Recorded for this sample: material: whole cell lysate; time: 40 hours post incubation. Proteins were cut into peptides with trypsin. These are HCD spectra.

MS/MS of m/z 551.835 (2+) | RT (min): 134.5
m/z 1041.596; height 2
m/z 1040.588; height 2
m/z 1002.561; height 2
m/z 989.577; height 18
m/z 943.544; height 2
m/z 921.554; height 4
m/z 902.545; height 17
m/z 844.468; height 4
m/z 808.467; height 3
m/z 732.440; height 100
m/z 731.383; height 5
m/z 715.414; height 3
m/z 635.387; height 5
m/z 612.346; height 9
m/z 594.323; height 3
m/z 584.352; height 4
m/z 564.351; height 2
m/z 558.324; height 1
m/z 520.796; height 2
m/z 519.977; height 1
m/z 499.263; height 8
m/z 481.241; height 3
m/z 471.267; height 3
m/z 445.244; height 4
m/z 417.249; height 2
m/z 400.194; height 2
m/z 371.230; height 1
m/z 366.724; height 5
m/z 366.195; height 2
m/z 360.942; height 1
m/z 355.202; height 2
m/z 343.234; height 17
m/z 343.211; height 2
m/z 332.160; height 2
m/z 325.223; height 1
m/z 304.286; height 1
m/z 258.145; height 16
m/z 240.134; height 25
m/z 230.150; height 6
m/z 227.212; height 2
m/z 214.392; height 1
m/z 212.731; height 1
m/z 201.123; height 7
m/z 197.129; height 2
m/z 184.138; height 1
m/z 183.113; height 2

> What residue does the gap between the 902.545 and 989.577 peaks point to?
Subtraction gives 87.032, which matches the residue mass of serine (S) (87.032).

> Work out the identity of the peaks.
183.113	b2-18
201.123	b2
230.150	a3
240.134	b3-18
258.145	b3
332.160	internal PAY
343.234	a4
366.724	y6^2+
371.230	b4
445.244	internal IPAY
558.324	internal PAYLL
564.351	y4
635.387	y5
715.414	y6-17
732.440	y6
902.545	y8
989.577	y9

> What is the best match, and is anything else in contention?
{"ISGIPAYLLR": "99%"}
Probably co-isolated: RDGAVLPVLHLNGYK, charge 3, m/z 551.31; its peaks: b4 400.194, y4 481.241, b5 499.263, y5 594.323, b6 612.346, y6 731.383, b8 808.467, y7 844.468, b9 921.554, y9 1040.588